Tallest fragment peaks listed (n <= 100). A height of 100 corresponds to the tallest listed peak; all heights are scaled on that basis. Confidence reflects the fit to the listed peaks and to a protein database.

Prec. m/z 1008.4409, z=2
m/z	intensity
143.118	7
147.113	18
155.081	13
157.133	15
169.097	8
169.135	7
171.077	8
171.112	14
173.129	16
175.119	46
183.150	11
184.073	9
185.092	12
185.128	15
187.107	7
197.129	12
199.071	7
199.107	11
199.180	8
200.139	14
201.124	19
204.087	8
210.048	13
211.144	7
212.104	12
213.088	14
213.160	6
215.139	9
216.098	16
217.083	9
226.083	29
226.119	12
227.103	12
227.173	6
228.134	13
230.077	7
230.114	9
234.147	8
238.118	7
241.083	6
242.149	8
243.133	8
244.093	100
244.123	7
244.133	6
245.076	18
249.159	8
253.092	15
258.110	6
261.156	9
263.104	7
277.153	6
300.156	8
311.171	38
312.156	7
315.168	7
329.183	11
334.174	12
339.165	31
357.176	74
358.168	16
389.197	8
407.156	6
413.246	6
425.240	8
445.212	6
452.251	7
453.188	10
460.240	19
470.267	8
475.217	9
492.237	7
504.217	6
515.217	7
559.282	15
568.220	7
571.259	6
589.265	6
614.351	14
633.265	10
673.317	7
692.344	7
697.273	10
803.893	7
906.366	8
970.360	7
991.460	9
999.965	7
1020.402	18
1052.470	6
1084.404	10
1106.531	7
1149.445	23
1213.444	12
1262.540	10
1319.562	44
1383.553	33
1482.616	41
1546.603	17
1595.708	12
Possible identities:
#1 ENILYGLENGTDEDMM(+15.99)R, low
#2 ENILYGLENGTDEDM(+15.99)MR, low
Too few site-determining ions to place the modification firmly.
Species: Caenorhabditis elegans
Marked peaks (first sequence): 175.119 y1, 216.098 a2, 226.083 b2-18, 244.093 b2, 300.156 int(GLE), 329.183 a3, 334.174 int(LYG), 339.165 b3-18, 357.176 b3, 389.197 y3-64, 452.251 b4-18, 470.267 b4, 568.220 y4, 633.265 y5-64, 673.317 b6-17, 697.273 y5, 906.366 y8-64, 970.360 y8, 1020.402 y9-64, 1084.404 y9, 1149.445 y10-64, 1213.444 y10, 1383.553 y12, 1482.616 y13-64, 1546.603 y13, 1595.708 y14-64

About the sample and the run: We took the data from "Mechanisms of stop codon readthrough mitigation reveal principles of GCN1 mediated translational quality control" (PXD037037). The study covers Caenorhabditis elegans and Homo sapiens. enzyme=trypsin. Spectra from Q Exactive HF, fragmentation method HCD.